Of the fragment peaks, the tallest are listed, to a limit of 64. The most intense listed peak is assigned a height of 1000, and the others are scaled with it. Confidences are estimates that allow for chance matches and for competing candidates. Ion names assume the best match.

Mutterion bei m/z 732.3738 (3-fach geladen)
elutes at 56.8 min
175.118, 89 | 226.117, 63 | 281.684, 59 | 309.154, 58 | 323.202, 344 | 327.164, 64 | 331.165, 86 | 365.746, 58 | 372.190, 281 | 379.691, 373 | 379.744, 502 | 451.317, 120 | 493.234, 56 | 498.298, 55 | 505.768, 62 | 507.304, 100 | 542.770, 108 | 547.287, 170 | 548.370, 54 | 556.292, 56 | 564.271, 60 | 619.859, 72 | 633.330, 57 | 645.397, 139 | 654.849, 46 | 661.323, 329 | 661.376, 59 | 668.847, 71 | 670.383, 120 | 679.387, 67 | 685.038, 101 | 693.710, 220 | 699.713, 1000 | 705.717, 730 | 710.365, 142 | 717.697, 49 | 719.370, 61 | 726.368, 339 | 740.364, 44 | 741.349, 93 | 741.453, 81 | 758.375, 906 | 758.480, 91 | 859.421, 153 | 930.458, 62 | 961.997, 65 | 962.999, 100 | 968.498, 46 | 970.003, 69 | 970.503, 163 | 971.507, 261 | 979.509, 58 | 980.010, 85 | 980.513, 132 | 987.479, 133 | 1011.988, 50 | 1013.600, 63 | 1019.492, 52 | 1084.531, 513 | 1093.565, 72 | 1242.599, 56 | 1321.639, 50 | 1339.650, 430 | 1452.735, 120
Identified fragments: prec-H3PO4^3 699.713; y8 758.375; y12 1084.531; b4-H3PO4^2 379.744; y15 1339.650; y8^2 379.691; b3-H3PO4^2 323.202; prec-H2O^3 726.368; y7 661.323; b3^2 372.190; b7-H2O^2 547.287; y9 859.421; b11-H2O^2 710.365; b3-H3PO4 645.397; y11 987.479; y16 1452.735; b11-H3PO4^2 670.383; y12^2 542.770; b7-H3PO4^2 507.304; y8-NH3 741.349; b4-H3PO4 758.480; y1 175.118; y7^2 331.165; b7-H2O 1093.565; b10-H3PO4^2 619.859; b10^2 668.847; int TPGA 327.164; b7-H3PO4 1013.600; int PGA 226.117; b6^2 505.768; y10 930.458; b11^2 719.370; y6 564.271; b2^2 281.684; b9^2 633.330; b7^2 556.292; y5 493.234; y14 1242.599; y15-H2O 1321.639; y8-H2O 740.364
Proposed sequence: [TMTpro]-TRT[Phospho]LPGTPGATPPASGSSR (0.80); else [TMTpro]-T[Phospho]RTLPGTPGATPPASGSSR (0.20)
These differ only in where the modification sits.
Neutral mass: 2194.100 Da

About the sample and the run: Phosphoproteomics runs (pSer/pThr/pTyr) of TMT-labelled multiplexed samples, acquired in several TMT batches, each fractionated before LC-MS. TMT-labelled peptides enriched for phosphopeptides (pS/pT/pY), fractionated, analysed by LC-MS with a 180 min gradient. Digestion of the proteins employed trypsin. Fragmentation was done with HCD.